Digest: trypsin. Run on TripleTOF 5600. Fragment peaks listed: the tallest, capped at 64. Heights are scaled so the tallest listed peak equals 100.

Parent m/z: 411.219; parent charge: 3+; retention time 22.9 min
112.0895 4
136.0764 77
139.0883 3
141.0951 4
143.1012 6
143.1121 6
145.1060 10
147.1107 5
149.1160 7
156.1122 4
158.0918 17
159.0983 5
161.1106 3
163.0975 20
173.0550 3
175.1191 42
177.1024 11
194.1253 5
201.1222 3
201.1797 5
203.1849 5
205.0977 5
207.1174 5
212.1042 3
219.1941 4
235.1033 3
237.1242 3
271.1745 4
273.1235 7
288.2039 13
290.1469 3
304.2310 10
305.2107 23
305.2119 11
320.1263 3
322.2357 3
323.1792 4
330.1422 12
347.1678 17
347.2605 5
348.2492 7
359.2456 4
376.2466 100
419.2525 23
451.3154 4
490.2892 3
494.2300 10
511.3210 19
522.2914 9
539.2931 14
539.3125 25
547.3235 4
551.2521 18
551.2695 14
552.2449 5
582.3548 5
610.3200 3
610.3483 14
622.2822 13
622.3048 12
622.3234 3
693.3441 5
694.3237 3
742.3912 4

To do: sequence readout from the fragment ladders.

The uncharged mass of the precursor at m/z 411.219 (3+) is 1230.635 Da.

The y ladder begins at 19.018 (water plus a proton) and is read from the C-terminus:
y1 175.1191: +156.1013 = R
y2 290.1469: +115.0278 = D
y3 347.1678: +57.0209 = G
y4 494.2300: +147.0622 = F
y5 551.2521: +57.0221 = G
y6 622.3048: +71.0527 = A
y7 693.3441: +71.0393 = A
Subtract the last y ion from the whole peptide (MH+): 538.30 = perhaps A + Y, or F + S, or H + P, after taking off the terminal +304.21 (order unknown)

For the b series, read from the N-terminus and start from a proton (1.007):
b1 376.2466: +375.2393 = A with the terminal +304.21
b2 539.3125: +163.0659 = Y
b3 610.3483: +71.0358 = A

The peptide assignment is (itraq8)-AYAAGFGDR, for which the calculated mass is 1230.630 Da.

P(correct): 90%
Identified fragments:
376.2466	b1
136.0764	immonium Y
175.1191	y1
539.3125	b2
511.3210	a2
551.2521	y5
158.0918	y1-NH3
347.1678	y3
610.3483	b3
622.3048	y6
330.1422	y3-NH3
177.1024	GF-CO internal
305.2119	cleaved tag
494.2300	y4
348.2492	a1
273.1235	y2-NH3
205.0977	GF internal
582.3548	a3
693.3441	y7
290.1469	y2
173.0550	GD internal
320.1263	FGD internal